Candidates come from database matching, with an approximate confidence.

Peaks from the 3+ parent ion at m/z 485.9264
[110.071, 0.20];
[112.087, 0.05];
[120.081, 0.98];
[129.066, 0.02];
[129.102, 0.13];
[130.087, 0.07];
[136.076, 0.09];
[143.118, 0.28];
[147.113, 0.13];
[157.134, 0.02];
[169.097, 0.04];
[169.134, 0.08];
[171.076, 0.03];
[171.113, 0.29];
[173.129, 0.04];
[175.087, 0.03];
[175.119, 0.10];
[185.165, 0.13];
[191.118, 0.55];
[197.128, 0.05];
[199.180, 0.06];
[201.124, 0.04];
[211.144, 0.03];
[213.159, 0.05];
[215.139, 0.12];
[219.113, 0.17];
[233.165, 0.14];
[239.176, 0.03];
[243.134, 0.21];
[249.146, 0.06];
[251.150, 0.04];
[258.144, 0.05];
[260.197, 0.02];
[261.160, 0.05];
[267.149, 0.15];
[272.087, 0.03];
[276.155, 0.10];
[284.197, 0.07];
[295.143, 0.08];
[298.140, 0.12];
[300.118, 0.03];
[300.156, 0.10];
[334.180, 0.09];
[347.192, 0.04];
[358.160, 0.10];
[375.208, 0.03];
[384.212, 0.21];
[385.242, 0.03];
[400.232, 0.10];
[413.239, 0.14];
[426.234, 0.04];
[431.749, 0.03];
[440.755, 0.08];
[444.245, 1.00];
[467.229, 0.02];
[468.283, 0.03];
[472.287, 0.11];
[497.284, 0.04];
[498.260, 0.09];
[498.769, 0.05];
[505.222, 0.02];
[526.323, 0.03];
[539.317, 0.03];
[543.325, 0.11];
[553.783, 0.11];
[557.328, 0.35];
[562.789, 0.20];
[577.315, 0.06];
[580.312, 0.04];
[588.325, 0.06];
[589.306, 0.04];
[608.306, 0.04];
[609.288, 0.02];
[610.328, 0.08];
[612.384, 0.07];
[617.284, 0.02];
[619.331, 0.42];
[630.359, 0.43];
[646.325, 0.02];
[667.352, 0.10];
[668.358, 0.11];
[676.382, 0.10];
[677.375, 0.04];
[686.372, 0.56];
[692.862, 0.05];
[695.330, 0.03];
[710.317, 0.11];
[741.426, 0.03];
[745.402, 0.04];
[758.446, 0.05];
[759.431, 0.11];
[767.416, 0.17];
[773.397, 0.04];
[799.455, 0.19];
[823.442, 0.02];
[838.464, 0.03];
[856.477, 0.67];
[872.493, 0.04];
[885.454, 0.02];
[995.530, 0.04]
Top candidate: AFLEDLHSAPSLR
Assignment confidence: 99%
Chemical formula: C65H102N18O20 | Error: +3.8 ppm | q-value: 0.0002 | Taxon: Rattus norvegicus | Observed mass: 1454.757 Da | Residues whose order the peaks leave open: P10-L12
Fragment ions: 120.081 is F immonium, 191.118 is a2, 630.359 is y6, 619.331 is y11^2, 384.212 is y7^2, 562.789 is y10^2, 110.071 is H immonium, 219.113 is b2, 767.416 is y7, 553.783 is y10-H2O^2, 472.287 is y4, 543.325 is y5, 175.119 is y1, 358.160 is int. LED, 498.260 is y9^2, 440.755 is y8^2, 610.328 is y11-H2O^2, 692.862 is y12^2, 112.087 is R-NH3 immonium, 995.530 is y9, 375.208 is y7-H2O^2, 431.749 is y8-H2O^2

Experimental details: Origin (species): Rattus norvegicus. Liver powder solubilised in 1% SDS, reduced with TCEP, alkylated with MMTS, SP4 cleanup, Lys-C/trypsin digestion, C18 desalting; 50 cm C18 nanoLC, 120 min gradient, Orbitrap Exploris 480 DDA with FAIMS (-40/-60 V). Recorded for this sample: strain: BXH6 recombinant inbred; material: liver; genotype: Tuft1 nonsense mutant. Protease for the digest: trypsin. Fragmentation: HCD; instrument: Orbitrap Exploris 480.